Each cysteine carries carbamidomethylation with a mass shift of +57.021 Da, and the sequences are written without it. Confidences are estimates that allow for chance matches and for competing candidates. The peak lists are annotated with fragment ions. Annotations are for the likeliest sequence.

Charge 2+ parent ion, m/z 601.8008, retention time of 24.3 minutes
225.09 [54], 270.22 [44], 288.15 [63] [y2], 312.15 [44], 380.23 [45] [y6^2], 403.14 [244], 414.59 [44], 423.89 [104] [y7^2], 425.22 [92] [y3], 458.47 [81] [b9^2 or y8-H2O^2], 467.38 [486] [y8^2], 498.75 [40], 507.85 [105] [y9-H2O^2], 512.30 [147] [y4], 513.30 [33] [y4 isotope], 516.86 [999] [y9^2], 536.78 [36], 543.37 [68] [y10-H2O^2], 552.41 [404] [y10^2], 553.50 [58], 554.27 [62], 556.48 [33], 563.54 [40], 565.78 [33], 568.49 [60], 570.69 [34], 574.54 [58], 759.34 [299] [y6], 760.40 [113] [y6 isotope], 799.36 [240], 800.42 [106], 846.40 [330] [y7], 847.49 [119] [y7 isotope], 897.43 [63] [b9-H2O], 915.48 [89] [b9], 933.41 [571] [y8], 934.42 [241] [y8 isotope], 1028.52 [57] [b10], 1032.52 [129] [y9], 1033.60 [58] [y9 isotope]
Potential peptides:
1. VAVSSCSSHIR 99%
Error: -0.3 ppm; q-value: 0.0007; Residues the ladder does not order: C6-S7

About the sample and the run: Protease: trypsin. Acquisition details: instrument LTQ Orbitrap Velos, fragmentation CID. MS2 resolution: low (0.5 m/z tolerance).